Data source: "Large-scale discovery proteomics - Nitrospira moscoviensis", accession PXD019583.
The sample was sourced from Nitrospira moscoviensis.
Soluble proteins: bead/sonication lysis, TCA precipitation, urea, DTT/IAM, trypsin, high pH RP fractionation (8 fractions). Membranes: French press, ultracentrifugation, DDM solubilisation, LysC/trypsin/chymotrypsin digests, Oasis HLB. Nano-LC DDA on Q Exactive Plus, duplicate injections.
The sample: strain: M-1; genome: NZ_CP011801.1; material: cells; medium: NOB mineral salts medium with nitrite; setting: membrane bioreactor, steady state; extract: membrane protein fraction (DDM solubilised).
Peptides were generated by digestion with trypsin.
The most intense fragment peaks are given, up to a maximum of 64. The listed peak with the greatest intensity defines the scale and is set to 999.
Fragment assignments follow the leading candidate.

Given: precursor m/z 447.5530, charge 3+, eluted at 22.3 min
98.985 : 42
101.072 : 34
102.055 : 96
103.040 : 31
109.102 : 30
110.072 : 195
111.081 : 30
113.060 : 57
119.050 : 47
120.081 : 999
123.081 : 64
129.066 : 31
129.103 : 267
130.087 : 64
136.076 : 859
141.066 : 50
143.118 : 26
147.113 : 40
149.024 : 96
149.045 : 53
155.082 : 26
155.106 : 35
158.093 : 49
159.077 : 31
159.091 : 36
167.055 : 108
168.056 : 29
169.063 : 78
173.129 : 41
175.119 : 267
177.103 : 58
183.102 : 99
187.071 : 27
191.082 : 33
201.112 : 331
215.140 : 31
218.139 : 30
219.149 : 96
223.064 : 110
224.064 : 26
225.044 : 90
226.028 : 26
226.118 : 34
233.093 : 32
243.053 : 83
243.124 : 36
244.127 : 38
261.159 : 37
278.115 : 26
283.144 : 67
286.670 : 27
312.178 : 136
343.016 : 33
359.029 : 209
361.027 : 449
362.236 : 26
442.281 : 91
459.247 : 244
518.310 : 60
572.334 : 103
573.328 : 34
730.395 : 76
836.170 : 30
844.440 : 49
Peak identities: 175.119 -> y1; 312.178 -> y2; 459.247 -> y3; 572.334 -> y4; 286.670 -> y4^2+; 730.395 -> y6; 844.440 -> y7; 187.071 -> b2; 158.093 -> y1-NH3; 169.063 -> b2-H2O; 102.055 -> a1; 159.077 -> a2; 215.140 -> int TI; 261.159 -> int IF; 278.115 -> int YN; 110.072 -> imm(H); 120.081 -> imm(F); 136.076 -> imm(Y)
Possible sequences:
1) EGFYNGTIFHR: 99%
Mods: none
Formula: C62H85N17O17
Calculated monoisotopic mass: 1339.6309 Da
Error: +4.6 ppm
Intensity explained: 50%
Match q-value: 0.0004
Protein: Peptidyl-prolyl cis-trans isomerase (ppiA, A0A0K2G8B9)
Location: 86-96
Precursor neutral mass: 1339.637 Da